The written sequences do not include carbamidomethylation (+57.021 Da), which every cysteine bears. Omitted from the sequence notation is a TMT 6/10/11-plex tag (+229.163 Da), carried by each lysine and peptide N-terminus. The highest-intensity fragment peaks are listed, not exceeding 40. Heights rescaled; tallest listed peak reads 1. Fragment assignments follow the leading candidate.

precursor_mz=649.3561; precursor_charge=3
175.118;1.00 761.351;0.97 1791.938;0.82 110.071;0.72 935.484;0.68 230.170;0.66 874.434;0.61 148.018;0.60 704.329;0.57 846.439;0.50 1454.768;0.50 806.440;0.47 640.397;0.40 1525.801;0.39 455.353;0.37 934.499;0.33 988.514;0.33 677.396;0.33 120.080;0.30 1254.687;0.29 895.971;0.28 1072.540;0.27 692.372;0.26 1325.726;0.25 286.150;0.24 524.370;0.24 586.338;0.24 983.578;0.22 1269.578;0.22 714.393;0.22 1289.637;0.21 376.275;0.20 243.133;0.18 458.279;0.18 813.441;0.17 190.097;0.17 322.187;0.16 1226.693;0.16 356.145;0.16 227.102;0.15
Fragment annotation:
ion	m/z
y1 +R	175.118
y2 +F	322.187
y6	692.372
y8 +LE	934.499
y11 +PEE	1289.637
b9	1254.687
b10 +A	1325.726
b11 +E	1454.768
b12 +A	1525.801
b4-NH3	640.397
a9	1226.693
int(PEE)	356.145
imm F	120.080
whole tag	230.170
Ranking:
1. ALSRPEELEAEAVFR | very high
Molecular formula: C83[13C]4H141N22[15N]O27
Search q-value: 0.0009
Protein: Dihydropyrimidinase-related protein 1 (Crmp1, P97427)

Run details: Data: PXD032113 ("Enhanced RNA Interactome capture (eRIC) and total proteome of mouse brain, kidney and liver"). The sample comes from Mus musculus. Sample conditions: strain: C57BL/6J; genotype: wild type. Protease for the digest: trypsin. MS instrument: Orbitrap Fusion Lumos.